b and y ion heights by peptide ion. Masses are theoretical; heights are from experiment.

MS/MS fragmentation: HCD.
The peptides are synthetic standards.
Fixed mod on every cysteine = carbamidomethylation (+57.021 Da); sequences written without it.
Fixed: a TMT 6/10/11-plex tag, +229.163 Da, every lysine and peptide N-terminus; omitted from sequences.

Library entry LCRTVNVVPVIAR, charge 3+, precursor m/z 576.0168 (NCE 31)
175.119 50 y_1
536.810 25 b_7++
555.361 100 y_5
586.345 75 b_8++
684.405 50 b_10++
740.947 25 b_11++

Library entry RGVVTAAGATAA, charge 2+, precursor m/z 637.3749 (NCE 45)
161.092 21 y_2
262.140 3 y_3
386.271 10 b_1
407.261 58 b_6++
442.779 55 b_7++
471.290 100 b_8++
506.809 15 b_9++
542.361 5 b_3
557.333 1 b_10++
641.430 4 b_4
742.477 8 b_5
813.514 11 b_6
884.552 4 b_7
941.573 19 b_8
1012.610 4 b_9

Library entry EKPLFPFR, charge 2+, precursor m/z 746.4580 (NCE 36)
175.119 100 y_1
322.187 3 y_2
359.213 39 b_1
419.240 36 y_3
463.807 35 b_4++
537.342 83 b_5++
566.309 14 y_4
567.355 51 y_7++
585.868 9 b_6++
659.402 21 b_7++
679.393 6 y_5
716.471 81 b_2
776.445 54 y_6
813.523 5 b_3
926.608 32 b_4
1073.676 63 b_5
1133.703 32 y_7
1170.729 3 b_6
1317.797 40 b_7

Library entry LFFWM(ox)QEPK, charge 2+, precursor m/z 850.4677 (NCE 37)
343.254 45 b_1
376.276 9 y_1
473.328 100 y_2
490.323 43 b_2
602.371 10 y_3
637.391 37 b_3
730.430 10 y_4
823.470 16 b_4
877.465 2 y_5
970.506 2 b_5
1063.544 1 y_6
1098.564 1 b_6
1227.607 3 b_7

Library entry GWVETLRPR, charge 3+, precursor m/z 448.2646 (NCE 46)
175.119 50 y_1
271.182 4 y_4++
272.172 53 y_2
287.192 100 b_1
321.706 7 y_5++
428.273 3 y_3
435.761 3 y_7++
473.271 92 b_2
541.357 2 y_4
572.339 26 b_3
642.405 3 y_5
701.382 13 b_4
771.447 4 y_6
870.516 3 y_7

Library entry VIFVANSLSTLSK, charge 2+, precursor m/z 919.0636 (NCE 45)
329.239 100 b_1
376.276 15 y_1
442.323 64 b_2
463.308 18 y_2
576.392 7 y_3
589.391 45 b_3
677.440 4 y_4
688.460 15 b_4
759.497 8 b_5
764.472 5 y_5
873.540 4 b_6
877.556 1 y_6
960.572 2 b_7
964.588 1 y_7

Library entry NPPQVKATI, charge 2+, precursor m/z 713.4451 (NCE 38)
344.213 100 b_1
441.266 10 b_2
493.316 12 y_7++
541.842 52 y_8++
561.855 16 b_6++
597.374 12 b_7++
647.898 10 b_8++
661.445 15 y_4
666.377 7 b_4
760.513 9 y_5
765.446 6 b_5
888.572 6 y_6
985.624 17 y_7
1082.677 61 y_8